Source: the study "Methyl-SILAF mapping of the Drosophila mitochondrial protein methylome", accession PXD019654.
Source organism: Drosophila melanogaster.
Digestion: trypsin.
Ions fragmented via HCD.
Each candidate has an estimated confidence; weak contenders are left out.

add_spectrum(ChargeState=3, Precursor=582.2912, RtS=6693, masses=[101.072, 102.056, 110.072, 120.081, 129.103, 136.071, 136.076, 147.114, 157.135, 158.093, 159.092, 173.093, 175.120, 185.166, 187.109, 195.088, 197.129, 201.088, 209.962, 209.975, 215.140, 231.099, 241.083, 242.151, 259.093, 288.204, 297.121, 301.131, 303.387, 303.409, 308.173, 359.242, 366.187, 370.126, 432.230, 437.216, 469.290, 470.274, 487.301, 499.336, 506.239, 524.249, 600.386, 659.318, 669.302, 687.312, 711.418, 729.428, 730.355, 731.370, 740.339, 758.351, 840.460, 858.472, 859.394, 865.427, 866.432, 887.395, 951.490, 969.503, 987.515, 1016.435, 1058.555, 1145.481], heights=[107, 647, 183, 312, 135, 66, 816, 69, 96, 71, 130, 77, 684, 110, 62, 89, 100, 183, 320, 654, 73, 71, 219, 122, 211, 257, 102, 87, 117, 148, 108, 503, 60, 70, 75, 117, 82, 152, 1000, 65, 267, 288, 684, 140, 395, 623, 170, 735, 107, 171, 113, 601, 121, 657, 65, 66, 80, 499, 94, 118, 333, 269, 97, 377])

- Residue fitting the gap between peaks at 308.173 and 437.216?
  The gap is 129.043, which matches glutamate (E), residue mass 129.043.

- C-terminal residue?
  The residue is arginine (R).

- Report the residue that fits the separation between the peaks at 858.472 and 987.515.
  They sit 129.043 apart, and that matches glutamate (E) (residue mass 129.043).

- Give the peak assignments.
  175.120 y1; 288.204 y2; 359.242 y3; 487.301 y4; 600.386 y5; 729.428 y6; 858.472 y7; 987.515 y8; 1058.555 y9; 195.088 b2; 308.173 b3; 437.216 b4; 524.249 b5; 687.312 b6; 758.351 b7; 887.395 b8; 1016.435 b9; 1145.481 b10; 158.093 y1-17; 469.290 y4-18; 470.274 y4-17; 711.418 y6-18; 840.460 y7-18; 969.503 y8-18; 506.239 b5-18; 669.302 b6-18; 740.339 b7-18; 659.318 a6; 730.355 a7; 859.394 a8; 173.093 int(AE-28); 201.088 int(AE); 231.099 int(EE-28); 241.083 int(EE-18); 242.151 int(IQ); 259.093 int(EE); 101.072 imm(Q); 102.056 imm(E); 110.072 imm(H); 136.076 imm(Y)

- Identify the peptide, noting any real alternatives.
  HGIESYAEEEIQAIR, 99%

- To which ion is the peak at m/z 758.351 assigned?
  Peak at m/z 758.351, assigned b7: the first 7 residues (HGIESYA), charge 1+.

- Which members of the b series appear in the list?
  b2, b3, b4, b5, b6, b7, b8, b9 and b10.

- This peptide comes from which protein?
  von Willebrand factor A domain-containing protein 8 (c12.2, M9PHH0), residues 1016 to 1030.

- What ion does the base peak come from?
  The signal at m/z 487.301 is annotated y4: the last 4 residues (QAIR), charge 1+.